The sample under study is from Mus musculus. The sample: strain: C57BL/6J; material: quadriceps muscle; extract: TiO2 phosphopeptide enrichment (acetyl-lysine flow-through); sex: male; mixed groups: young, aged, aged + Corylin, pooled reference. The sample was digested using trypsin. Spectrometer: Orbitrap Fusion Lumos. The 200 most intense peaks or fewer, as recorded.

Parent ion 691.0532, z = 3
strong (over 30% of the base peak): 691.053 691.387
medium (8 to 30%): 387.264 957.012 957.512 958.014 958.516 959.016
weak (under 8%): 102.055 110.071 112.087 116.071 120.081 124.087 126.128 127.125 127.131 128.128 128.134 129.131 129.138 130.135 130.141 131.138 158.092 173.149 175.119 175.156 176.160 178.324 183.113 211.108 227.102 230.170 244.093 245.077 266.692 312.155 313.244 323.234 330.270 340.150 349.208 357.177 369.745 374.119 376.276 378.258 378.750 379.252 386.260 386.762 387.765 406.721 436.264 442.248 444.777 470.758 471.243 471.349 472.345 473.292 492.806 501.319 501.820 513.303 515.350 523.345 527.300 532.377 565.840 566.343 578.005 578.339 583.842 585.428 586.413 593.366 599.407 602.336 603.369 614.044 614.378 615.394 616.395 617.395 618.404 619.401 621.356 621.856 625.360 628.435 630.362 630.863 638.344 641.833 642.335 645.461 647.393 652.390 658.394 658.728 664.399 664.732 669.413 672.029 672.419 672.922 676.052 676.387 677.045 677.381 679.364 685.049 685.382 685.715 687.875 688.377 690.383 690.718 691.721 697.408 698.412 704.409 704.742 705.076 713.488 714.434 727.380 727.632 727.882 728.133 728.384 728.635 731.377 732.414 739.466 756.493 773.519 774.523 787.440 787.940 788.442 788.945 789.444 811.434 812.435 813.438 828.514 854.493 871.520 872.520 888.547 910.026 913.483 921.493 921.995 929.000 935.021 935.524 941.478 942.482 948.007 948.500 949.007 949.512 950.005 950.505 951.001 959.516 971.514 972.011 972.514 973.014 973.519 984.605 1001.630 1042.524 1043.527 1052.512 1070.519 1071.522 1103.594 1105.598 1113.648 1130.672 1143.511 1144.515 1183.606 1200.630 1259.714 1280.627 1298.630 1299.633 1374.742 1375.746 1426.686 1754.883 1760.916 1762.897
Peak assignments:
  175.119 y1 +R
  645.461 y3 +K(+229.16)I
  323.234 y3++
  888.547 y5 +EN
  444.777 y5++
  1001.630 y6 +L
  501.319 y6++
  1130.672 y7 +E
  565.840 y7++
  941.478 b7
  1070.519 b8 +E
  1183.606 b9 +L
  1426.686 b11 +EN
  158.092 y1-NH3
  628.435 y3-NH3
  871.520 y5-NH3
  436.264 y5-NH3++
  984.605 y6-NH3
  492.806 y6-NH3++
  1113.648 y7-NH3
  1052.512 b8-H2O
  913.483 a7
  1042.524 a8
  685.049 precursor-H2O+++
  691.053 precursor+++
  102.055 imm. E
  112.087 imm. R-NH3
  230.170 whole tag
  126.128 tag reporter
  127.125 tag reporter
  127.131 tag reporter
  128.128 tag reporter
  128.134 tag reporter
  129.131 tag reporter
  129.138 tag reporter
  130.135 tag reporter
  130.141 tag reporter
  131.138 tag reporter
  501.820 y6++ isotope
  566.343 y7++ isotope
  685.382 precursor-H2O+++ isotope
  685.715 precursor-H2O+++ 2nd isotope
  691.387 precursor+++ isotope
  691.721 precursor+++ 2nd isotope
  872.520 y5-NH3 isotope
  942.482 b7 isotope
  1043.527 a8 isotope
  1071.522 b8 isotope
Assignment: (+229.16)-ALEEAN(-17.03)TELENK(+229.16)IR, 0.35